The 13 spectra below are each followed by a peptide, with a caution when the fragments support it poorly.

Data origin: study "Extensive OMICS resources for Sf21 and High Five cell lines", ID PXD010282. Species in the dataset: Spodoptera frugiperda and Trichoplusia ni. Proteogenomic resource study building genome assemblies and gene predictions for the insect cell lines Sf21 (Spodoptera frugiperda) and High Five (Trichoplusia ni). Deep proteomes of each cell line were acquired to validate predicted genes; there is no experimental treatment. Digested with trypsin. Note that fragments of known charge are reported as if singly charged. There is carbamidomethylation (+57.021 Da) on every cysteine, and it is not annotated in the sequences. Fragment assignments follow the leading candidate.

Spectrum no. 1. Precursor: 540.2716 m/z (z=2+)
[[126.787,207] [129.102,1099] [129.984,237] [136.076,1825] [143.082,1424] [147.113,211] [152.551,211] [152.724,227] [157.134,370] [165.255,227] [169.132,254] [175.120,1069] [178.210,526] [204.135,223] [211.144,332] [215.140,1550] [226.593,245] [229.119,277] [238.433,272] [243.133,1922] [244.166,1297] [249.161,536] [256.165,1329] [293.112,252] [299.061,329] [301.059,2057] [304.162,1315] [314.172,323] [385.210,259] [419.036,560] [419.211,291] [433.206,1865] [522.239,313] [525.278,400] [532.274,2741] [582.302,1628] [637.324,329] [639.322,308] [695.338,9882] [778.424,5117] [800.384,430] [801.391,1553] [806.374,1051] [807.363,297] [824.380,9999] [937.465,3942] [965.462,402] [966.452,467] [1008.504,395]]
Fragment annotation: 136.076 = Imm-Y; 143.082 = b_2; 175.120 = y_1; 215.140 = internal-LE-CO; 229.119 = internal-VE; 243.133 = internal-LE; 256.165 = b_3; 293.112 = internal-EY; 304.162 = y_2; 314.172 = internal-ALE; 385.210 = b_4; 433.206 = y_3; 532.274 = y_4; 695.338 = y_5; 806.374 = y_6-H2O; 824.380 = y_6; 937.465 = y_7; 1008.504 = y_8
Best candidate: AALEYVEER
Certainty: almost certain
Mods: none
Monoisotopic mass: 1078.5295 Da
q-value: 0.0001

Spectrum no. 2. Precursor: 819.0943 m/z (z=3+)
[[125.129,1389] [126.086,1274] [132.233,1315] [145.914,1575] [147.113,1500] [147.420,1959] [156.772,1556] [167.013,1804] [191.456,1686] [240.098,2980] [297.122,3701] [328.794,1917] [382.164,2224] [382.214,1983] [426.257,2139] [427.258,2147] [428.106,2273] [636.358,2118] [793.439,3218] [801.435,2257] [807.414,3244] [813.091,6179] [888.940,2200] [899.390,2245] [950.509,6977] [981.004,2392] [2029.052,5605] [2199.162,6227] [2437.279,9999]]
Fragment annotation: 147.113 = y_1; 240.098 = b_2-NH3; 297.122 = b_3-NH3; 636.358 = y_12++; 813.091 = parent-H2O+++; 888.940 = b_16-H2O++; 950.509 = y_17++; 981.004 = b_18-H2O++; 2029.052 = y_18; 2199.162 = y_20
Best candidate: QQGLESNLQWRPSGNVIATTQK
Certainty: highly likely
Mods: none
Monoisotopic mass: 2454.2615 Da
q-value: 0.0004
Protein's organism: Trichoplusia ni

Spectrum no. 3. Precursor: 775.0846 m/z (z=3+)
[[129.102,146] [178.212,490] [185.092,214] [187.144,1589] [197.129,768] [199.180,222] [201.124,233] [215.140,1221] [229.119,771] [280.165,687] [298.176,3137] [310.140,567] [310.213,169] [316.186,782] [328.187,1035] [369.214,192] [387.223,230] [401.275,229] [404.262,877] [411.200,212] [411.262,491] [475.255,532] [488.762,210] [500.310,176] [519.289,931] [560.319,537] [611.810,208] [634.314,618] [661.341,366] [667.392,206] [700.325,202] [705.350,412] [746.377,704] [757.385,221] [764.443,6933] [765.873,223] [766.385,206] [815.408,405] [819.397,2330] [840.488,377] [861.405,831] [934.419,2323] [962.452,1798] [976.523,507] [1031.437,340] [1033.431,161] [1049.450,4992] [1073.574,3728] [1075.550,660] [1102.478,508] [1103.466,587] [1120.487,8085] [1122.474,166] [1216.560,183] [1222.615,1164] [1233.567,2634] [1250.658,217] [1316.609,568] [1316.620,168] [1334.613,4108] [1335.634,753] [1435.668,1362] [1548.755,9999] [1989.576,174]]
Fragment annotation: 199.180 = a_2; 488.762 = y_9++; 667.392 = y_6; 764.443 = y_7; 840.488 = b_7; 976.523 = y_9; 1073.574 = y_10; 1250.658 = b_11
Best candidate: LLQEVKEPQANPPDPPANPLR
Certainty: highly likely
Mods: none
Monoisotopic mass: 2322.2332 Da
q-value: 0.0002
Protein's organism: Trichoplusia ni

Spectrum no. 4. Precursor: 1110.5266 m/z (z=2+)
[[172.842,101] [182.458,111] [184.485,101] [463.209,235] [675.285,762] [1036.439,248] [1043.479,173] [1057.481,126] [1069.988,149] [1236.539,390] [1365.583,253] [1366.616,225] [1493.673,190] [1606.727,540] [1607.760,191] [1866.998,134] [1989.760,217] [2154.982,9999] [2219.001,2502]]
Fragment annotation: 463.209 = y_3; 675.285 = y_5; 1036.439 = y_8; 1236.539 = y_10; 1365.583 = y_11; 1493.673 = y_12; 1606.727 = y_13
Best candidate: KQEEVLQESLMMVPDCQR
Certainty: highly likely
Mods: only the fixed ones
Monoisotopic mass: 2219.0385 Da
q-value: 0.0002

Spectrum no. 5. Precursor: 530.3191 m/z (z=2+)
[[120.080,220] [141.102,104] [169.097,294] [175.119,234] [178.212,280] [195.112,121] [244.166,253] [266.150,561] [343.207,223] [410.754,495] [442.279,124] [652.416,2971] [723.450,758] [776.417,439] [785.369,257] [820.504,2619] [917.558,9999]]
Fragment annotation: 141.102 = internal-AP-CO; 169.097 = internal-AP; 175.119 = y_1; 195.112 = internal-PP; 266.150 = internal-APP; 343.207 = y_3; 410.754 = y_8++; 442.279 = y_4; 652.416 = y_6; 723.450 = y_7; 820.504 = y_8; 917.558 = y_9
Best candidate: AAPPAPLVPAR
Certainty: almost certain
Mods: none
Monoisotopic mass: 1058.6237 Da
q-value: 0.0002
Protein's organism: Trichoplusia ni

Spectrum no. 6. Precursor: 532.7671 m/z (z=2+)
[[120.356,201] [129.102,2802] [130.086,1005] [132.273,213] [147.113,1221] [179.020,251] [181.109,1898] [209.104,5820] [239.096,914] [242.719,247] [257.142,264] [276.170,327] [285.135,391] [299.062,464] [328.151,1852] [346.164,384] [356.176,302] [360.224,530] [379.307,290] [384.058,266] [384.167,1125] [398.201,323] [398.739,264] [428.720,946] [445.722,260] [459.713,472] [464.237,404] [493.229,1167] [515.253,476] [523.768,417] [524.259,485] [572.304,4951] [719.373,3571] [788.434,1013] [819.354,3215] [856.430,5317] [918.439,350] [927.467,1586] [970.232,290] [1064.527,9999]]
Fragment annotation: 129.102 = y_1-H2O; 130.086 = y_1-NH3; 147.113 = y_1; 181.109 = a_2; 209.104 = b_2; 257.142 = internal-HF-CO; 285.135 = internal-HF; 328.151 = b_3-H2O; 346.164 = b_3; 360.224 = y_3; 428.720 = y_7++; 459.713 = b_8++; 464.237 = y_8++; 493.229 = b_4; 523.768 = parent-H2O++; 524.259 = parent-NH3++; 572.304 = y_5; 719.373 = y_6; 819.354 = b_7; 856.430 = y_7; 927.467 = y_8; 1064.527 = parent
Best candidate: HAHFPDNVK
Certainty: almost certain
Mods: none
Monoisotopic mass: 1063.5199 Da
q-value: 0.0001
Protein's organism: Trichoplusia ni

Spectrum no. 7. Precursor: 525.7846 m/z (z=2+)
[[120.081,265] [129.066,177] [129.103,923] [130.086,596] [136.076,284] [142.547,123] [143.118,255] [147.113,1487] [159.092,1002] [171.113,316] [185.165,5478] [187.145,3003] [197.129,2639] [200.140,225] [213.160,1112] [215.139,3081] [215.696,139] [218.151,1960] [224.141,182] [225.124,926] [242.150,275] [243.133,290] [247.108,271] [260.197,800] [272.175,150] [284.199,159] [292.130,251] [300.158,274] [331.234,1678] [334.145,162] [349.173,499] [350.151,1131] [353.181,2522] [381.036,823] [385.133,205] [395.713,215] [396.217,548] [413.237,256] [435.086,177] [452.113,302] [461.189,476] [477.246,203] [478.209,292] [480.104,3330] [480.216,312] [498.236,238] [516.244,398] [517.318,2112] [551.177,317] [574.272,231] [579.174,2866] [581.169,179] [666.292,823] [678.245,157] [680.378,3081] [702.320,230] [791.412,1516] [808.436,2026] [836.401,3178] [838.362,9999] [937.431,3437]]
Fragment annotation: 129.103 = y_1-H2O; 130.086 = y_1-NH3; 136.076 = Imm-Y; 147.113 = y_1; 159.092 = Imm-W; 200.140 = y_2-H2O; 215.139 = a_2; 218.151 = y_2; 225.124 = b_2-H2O; 243.133 = b_2; 331.234 = y_3; 353.181 = b_3-H2O; 478.209 = internal-QYW; 516.244 = b_4-H2O; 517.318 = y_4; 680.378 = y_5; 702.320 = b_5-H2O; 791.412 = y_6-NH3; 808.436 = y_6
Best candidate: ELQYWLAK
Certainty: almost certain
Mods: none
Monoisotopic mass: 1049.5546 Da
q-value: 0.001
Protein's organism: Trichoplusia ni

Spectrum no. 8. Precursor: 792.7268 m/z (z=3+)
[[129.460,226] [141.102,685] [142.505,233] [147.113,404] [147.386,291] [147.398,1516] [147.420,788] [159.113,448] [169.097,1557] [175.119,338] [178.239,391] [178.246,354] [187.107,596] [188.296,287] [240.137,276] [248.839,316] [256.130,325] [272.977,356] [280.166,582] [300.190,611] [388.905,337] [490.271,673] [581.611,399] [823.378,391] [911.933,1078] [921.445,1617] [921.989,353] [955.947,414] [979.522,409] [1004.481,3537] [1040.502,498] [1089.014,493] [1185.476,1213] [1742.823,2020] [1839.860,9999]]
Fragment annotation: 141.102 = internal-PA-CO; 169.097 = internal-PA; 175.119 = y_1; 256.130 = internal-SPA; 280.166 = b_3-H2O; 490.271 = y_8++; 823.378 = y_13++; 911.933 = y_15-NH3++; 955.947 = y_16++; 979.522 = y_8; 1004.481 = y_17++; 1742.823 = y_14; 1839.860 = y_15
Best candidate: LSPAPAPPCEYVDVEPRPPER
Certainty: highly likely
Mods: only the fixed ones
Monoisotopic mass: 2375.1580 Da
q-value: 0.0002
Protein's organism: Trichoplusia ni

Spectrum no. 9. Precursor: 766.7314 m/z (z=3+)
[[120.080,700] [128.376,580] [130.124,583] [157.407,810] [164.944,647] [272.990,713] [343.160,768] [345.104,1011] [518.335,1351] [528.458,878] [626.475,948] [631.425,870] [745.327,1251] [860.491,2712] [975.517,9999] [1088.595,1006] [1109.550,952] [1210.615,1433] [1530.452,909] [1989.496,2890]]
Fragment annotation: 860.491 = y_7; 975.517 = b_18++
Best candidate: SSSSSYVVEIVDGKERIIDSK
Certainty: about even

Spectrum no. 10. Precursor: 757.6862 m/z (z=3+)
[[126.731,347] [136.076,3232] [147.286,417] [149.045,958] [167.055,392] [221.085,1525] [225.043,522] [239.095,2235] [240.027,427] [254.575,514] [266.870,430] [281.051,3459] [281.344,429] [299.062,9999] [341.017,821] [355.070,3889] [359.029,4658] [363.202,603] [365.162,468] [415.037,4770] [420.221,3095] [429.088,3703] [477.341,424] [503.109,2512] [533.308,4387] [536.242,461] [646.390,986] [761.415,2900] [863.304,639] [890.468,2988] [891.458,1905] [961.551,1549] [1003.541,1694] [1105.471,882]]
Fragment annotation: 136.076 = Imm-Y; 363.202 = y_3; 420.221 = y_4; 533.308 = y_5; 646.390 = y_6; 761.415 = y_7; 863.304 = b_9; 890.468 = y_8; 1003.541 = y_9
Best candidate: STGDNEAGMLEYLEDIIGTSR
Certainty: highly likely
Mods: none
Monoisotopic mass: 2270.0373 Da
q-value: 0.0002
Protein's organism: Trichoplusia ni

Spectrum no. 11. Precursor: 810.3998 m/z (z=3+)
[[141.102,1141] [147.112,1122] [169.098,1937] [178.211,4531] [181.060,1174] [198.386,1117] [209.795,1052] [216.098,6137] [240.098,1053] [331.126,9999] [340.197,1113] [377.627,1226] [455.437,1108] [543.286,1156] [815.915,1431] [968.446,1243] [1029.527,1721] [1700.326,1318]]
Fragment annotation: 147.112 = y_1; 216.098 = b_2; 331.126 = b_3; 543.286 = b_5; 815.915 = y_14++; 1029.527 = y_9
Best candidate: SQDVLQQLMTQQHAAAEQFQK
Certainty: highly likely
Mods: none
Monoisotopic mass: 2428.1805 Da
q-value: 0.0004
Protein's organism: Trichoplusia ni

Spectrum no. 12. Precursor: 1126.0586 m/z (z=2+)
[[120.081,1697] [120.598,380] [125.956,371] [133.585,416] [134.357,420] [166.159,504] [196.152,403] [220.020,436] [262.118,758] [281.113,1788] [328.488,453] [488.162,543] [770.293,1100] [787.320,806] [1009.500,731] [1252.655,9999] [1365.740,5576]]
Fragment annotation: 488.162 = b_4; 770.293 = b_7-NH3; 787.320 = b_7; 1252.655 = y_12; 1365.740 = y_13
Best candidate: DNEEDLAVIPLEDVQQAGAPK
Certainty: about even

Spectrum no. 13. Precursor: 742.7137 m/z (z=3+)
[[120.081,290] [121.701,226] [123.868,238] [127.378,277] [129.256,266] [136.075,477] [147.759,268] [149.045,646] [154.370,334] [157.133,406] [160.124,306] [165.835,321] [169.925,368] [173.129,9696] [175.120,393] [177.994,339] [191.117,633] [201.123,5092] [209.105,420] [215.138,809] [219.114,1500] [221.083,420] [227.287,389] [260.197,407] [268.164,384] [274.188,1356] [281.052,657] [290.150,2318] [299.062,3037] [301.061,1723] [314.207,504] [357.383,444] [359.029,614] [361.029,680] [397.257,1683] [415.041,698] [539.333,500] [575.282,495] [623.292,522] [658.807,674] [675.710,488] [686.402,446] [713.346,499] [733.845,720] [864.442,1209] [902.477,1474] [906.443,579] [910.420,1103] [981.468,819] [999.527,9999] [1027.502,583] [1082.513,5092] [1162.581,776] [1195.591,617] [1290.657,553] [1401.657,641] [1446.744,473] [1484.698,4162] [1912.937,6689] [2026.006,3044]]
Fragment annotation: 120.081 = Imm-F; 136.075 = Imm-Y; 173.129 = a_2; 191.117 = internal-FA-CO; 201.123 = b_2; 209.105 = internal-AH; 215.138 = internal-LT; 219.114 = internal-FA; 260.197 = y_2; 290.150 = internal-FAA; 314.207 = b_3; 397.257 = y_3; 539.333 = y_5; 686.402 = y_6; 902.477 = y_8; 906.443 = y_16++; 999.527 = y_9; 1162.581 = y_10; 1290.657 = y_11; 1912.937 = y_17; 2026.006 = y_18
Best candidate: SLLTANAHQQYPSEFAAHLK
Certainty: almost certain
Mods: none
Monoisotopic mass: 2225.1229 Da
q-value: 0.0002
Protein's organism: Trichoplusia ni